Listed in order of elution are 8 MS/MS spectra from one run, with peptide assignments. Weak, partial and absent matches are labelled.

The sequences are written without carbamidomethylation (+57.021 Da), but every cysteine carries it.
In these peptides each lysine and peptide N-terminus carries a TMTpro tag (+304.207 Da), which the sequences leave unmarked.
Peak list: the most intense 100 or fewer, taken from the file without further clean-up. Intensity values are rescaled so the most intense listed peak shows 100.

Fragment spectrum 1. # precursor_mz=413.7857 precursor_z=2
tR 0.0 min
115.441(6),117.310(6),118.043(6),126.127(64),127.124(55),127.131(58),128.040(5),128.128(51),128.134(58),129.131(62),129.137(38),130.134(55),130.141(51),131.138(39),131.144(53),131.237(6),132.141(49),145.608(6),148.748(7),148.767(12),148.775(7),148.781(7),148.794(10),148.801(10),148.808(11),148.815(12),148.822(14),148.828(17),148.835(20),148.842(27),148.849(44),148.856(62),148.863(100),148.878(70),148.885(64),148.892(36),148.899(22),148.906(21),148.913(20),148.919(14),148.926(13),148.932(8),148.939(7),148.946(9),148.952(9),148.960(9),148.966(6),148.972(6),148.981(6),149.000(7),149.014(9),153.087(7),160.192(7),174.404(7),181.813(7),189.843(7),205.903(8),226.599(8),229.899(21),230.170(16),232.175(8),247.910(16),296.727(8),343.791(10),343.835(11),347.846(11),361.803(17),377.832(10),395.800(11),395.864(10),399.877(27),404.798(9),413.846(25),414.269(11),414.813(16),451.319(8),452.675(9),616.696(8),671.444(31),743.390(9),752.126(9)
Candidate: no confident match

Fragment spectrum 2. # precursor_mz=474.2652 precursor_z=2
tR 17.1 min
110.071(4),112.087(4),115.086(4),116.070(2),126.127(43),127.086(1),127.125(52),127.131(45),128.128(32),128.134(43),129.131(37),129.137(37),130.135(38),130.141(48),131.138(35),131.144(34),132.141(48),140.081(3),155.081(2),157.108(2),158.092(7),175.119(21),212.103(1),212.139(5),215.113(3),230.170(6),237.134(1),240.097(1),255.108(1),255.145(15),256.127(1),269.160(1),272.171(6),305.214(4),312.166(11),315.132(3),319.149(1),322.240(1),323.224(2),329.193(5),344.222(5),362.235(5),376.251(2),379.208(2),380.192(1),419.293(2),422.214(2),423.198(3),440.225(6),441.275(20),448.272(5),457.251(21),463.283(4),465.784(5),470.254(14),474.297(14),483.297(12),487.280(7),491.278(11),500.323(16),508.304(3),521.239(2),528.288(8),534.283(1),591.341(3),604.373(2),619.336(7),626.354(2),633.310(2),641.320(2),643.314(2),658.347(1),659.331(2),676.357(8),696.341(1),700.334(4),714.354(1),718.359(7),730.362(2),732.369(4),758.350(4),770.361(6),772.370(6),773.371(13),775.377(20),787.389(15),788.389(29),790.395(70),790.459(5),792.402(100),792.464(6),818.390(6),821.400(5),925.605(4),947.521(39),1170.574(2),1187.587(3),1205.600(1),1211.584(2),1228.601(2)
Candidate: unassigned

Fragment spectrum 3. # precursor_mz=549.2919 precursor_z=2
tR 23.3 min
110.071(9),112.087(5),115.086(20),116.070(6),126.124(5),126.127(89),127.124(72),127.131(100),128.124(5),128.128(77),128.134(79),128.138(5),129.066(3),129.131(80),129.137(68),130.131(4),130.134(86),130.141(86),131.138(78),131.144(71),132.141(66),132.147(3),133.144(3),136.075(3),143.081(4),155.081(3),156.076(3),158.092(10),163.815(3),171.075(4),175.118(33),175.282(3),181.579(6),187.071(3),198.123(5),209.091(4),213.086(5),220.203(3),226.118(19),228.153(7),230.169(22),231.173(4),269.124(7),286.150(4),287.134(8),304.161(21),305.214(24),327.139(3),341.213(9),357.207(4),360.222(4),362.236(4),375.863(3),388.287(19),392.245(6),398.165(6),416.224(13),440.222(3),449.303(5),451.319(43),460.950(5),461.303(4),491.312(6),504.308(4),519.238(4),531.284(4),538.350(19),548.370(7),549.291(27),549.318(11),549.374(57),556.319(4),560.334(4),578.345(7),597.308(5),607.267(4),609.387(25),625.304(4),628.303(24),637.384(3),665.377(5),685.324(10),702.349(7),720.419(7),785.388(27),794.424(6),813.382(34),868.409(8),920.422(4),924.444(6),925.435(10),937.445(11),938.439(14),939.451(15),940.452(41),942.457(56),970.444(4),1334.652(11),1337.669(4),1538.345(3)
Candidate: SVSSEER
How sure: moderate, 80%
Could also be: none of these (very weak, 20%)
Interpreted peaks: 127.131 is tag reporter, 126.127 is tag reporter, 130.141 is tag reporter, 130.134 is tag reporter, 129.131 is tag reporter, 128.134 is tag reporter, 131.138 is tag reporter, 128.128 is tag reporter, 127.124 is tag reporter, 131.144 is tag reporter, 129.137 is tag reporter, 132.141 is tag reporter, 175.118 is y1, 549.291 is p 2+, 305.214 is cleaved tag, 304.161 is y2, 158.092 is y1-NH3, 287.134 is y2-NH3, 578.345 is b3, 392.245 is b1, 794.424 is b5, 491.312 is b2, 665.377 is b4, 126.124 is tag reporter, 112.087 is imm R-NH3, 128.124 is tag reporter, 128.138 is tag reporter, 607.267 is y5, 286.150 is y2-H2O, 130.131 is tag reporter, 560.334 is b3-H2O, 637.384 is a4, 133.144 is tag reporter, 132.147 is tag reporter

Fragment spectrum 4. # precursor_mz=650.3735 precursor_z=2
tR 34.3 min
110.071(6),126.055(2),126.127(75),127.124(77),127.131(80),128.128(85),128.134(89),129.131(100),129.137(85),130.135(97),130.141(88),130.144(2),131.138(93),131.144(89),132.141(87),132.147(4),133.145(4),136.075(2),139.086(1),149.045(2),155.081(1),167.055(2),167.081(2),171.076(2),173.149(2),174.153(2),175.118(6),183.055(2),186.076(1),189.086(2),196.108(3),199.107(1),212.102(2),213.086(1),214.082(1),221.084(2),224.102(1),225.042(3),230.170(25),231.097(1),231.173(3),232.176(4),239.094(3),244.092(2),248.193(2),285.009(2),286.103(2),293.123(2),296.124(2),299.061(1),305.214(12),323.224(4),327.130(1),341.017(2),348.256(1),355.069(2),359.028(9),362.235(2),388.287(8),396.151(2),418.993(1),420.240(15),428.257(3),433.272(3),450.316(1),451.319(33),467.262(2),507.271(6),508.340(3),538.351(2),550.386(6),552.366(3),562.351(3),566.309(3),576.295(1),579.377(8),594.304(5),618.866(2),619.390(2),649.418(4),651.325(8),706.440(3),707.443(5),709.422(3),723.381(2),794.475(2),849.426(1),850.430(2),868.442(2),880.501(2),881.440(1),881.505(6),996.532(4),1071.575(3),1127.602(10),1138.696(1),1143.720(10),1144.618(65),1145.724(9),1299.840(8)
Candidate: DSSGPTK
How sure: very weak, 30%
Could also be: none of these (moderate, 70%)
Interpreted peaks: 129.131 is tag reporter, 130.135 is tag reporter, 131.138 is tag reporter, 131.144 is tag reporter, 128.134 is tag reporter, 130.141 is tag reporter, 132.141 is tag reporter, 128.128 is tag reporter, 129.137 is tag reporter, 127.131 is tag reporter, 127.124 is tag reporter, 126.127 is tag reporter, 451.319 is y1, 420.240 is b1, 305.214 is cleaved tag, 507.271 is b2, 594.304 is b3, 132.147 is tag reporter, 133.145 is tag reporter, 566.309 is a3, 706.440 is y4, 552.366 is y2, 880.501 is y6, 130.144 is tag reporter, 576.295 is b3-H2O, 849.426 is b6

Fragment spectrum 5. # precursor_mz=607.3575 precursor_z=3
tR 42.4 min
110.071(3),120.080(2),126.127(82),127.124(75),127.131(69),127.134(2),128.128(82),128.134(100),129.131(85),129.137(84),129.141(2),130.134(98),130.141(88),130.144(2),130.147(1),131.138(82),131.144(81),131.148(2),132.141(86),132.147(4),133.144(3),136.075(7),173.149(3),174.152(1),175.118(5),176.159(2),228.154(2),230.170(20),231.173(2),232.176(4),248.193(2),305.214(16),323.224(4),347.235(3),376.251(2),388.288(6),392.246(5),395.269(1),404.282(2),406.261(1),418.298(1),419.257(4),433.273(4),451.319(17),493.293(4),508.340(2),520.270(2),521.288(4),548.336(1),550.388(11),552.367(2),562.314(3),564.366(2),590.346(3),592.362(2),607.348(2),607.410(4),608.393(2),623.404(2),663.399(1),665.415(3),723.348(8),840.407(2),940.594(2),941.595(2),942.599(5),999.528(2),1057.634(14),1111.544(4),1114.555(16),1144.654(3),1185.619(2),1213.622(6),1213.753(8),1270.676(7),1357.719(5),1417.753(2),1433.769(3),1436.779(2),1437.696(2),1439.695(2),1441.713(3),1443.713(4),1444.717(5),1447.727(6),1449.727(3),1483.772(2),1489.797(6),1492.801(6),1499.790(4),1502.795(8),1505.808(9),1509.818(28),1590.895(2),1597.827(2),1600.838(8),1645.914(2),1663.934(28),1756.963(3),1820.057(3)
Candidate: SESDKDVK
How sure: strong, 85%
Could also be: none of these (very weak, 15%)
PTMs: only the fixed ones
Matched intensity: 78%
Protein match: Serine and arginine-rich splicing factor 11 (Srsf11, E9Q6E5)
Residues: 440-447
Interpreted peaks: 128.134 is tag reporter, 130.134 is tag reporter, 130.141 is tag reporter, 132.141 is tag reporter, 129.131 is tag reporter, 129.137 is tag reporter, 126.127 is tag reporter, 131.138 is tag reporter, 128.128 is tag reporter, 131.144 is tag reporter, 127.124 is tag reporter, 127.131 is tag reporter, 451.319 is y1, 305.214 is cleaved tag, 550.388 is y2, 723.348 is b4, 1270.676 is b6, 392.246 is b1, 132.147 is tag reporter, 521.288 is b2, 493.293 is a2, 1820.057 is p, 133.144 is tag reporter, 665.415 is y3, 129.141 is tag reporter, 130.144 is tag reporter, 131.148 is tag reporter, 127.134 is tag reporter, 130.147 is tag reporter

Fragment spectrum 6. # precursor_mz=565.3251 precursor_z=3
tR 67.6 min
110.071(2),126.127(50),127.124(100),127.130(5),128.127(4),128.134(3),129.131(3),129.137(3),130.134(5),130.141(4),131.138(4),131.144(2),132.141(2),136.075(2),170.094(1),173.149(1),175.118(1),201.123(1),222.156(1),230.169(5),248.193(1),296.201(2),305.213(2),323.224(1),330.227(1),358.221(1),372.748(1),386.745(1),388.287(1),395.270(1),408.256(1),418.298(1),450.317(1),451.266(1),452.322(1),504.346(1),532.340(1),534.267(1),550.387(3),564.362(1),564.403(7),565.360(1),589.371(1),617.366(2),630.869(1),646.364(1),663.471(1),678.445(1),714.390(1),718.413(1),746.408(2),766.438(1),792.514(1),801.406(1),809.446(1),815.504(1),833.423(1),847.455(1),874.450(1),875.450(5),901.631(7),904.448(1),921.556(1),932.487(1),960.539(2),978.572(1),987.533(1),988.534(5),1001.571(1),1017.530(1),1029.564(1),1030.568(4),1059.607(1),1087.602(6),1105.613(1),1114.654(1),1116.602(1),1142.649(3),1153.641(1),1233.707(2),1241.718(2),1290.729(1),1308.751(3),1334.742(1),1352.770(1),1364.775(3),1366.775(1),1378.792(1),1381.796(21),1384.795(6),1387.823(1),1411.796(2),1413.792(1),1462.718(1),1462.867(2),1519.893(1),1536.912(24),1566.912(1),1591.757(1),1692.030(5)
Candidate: unassigned

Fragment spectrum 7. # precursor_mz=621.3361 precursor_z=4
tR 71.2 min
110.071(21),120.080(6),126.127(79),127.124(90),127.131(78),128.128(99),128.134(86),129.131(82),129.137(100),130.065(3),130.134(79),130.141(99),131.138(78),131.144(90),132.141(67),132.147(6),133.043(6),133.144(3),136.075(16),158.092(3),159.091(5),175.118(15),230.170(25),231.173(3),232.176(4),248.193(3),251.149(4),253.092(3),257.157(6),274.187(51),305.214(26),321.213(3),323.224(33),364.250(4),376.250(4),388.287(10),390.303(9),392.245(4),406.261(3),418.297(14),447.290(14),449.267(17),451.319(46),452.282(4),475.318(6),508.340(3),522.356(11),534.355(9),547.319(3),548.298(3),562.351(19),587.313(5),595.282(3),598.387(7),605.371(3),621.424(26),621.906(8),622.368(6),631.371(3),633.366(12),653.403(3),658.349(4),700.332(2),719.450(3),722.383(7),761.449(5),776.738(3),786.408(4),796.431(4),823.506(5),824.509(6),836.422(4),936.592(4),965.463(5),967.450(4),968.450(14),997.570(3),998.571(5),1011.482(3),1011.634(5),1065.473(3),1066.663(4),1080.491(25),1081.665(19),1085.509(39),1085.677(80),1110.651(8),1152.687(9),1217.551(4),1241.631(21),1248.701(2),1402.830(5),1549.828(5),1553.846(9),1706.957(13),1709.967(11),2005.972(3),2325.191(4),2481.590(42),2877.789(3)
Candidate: unknown

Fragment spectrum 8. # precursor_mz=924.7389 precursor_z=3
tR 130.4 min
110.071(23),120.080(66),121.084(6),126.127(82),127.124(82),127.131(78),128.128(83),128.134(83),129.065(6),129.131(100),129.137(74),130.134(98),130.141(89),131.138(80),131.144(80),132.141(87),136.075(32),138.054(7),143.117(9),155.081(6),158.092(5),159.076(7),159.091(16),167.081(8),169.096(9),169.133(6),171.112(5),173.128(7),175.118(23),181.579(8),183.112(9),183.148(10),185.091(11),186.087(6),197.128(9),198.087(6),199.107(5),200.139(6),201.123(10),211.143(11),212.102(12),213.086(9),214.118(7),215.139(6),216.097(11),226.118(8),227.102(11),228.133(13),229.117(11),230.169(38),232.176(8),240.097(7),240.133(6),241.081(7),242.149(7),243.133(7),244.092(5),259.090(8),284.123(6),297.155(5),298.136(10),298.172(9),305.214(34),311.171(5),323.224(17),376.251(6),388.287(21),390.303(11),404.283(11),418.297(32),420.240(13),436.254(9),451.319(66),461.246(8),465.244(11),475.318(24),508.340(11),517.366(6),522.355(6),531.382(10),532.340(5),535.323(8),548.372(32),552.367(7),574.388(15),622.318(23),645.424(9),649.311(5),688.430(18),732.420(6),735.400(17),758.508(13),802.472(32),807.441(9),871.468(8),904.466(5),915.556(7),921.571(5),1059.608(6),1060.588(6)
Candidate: no peptide assigned

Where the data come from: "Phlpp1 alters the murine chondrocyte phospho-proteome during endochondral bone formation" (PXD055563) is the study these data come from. Organism: Mus musculus. The digesting enzyme was trypsin. Instrument used: Orbitrap Fusion Lumos.